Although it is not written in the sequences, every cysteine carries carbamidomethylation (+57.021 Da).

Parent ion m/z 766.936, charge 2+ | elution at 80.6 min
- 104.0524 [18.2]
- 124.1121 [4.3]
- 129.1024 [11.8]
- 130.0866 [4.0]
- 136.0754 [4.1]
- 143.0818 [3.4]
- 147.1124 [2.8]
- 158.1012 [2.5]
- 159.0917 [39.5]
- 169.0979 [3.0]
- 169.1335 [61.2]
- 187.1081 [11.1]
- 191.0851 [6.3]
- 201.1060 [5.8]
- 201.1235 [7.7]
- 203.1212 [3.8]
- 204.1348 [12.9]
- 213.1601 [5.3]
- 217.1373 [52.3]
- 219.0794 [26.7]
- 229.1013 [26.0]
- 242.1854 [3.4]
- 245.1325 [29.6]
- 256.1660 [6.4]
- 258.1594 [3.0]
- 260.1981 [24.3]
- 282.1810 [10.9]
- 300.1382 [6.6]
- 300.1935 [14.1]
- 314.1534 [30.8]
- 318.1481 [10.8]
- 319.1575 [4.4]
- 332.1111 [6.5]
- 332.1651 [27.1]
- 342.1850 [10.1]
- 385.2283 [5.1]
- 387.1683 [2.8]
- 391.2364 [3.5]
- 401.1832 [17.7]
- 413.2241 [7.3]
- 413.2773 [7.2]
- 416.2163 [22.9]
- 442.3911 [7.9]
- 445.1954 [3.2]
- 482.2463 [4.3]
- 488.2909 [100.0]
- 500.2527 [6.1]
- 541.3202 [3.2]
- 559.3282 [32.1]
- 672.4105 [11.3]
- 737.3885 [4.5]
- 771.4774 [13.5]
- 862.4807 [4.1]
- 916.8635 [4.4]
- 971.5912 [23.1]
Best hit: LMSMVSLVIAPMLK
Est. probability: 99%
Modified residues: none | Chemical formula: C69H125N15O17S3 | Calculated monoisotopic mass: 1531.8540 Da | Matched intensity: 70% | Bond coverage: 10 of 13 | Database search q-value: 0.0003 | Neutral mass: 1531.857 Da
Ions assigned: imm M at 104.0524, y1-H2O at 129.1024, y1-NH3 at 130.0866, y1 at 147.1124, int(AP) at 169.0979, int(VS) at 187.1081, int(MS-CO) at 191.0851, int(PM-CO) at 201.1060, int(SL) at 201.1235, int(LV) at 213.1601, a2 at 217.1373, int(MS) at 219.0794, int(PM) at 229.1013, y2-H2O at 242.1854, b2 at 245.1325, y2 at 260.1981, int(IAP) at 282.1810, int(APM) at 300.1382, int(VSL) at 300.1935, b3-H2O at 314.1534, int(SMV) at 318.1481, b3 at 332.1651, int(PML) at 342.1850, y3 at 391.2364, int(IAPM) at 413.2241, int(SLVI) at 413.2773, b4-H2O at 445.1954, y4 at 488.2909, y5 at 559.3282, y6 at 672.4105, y7 at 771.4774, y9 at 971.5912

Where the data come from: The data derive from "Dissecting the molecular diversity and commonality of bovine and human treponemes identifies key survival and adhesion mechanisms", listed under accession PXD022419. The sample was digested using trypsin. The peptides were measured on Q Exactive.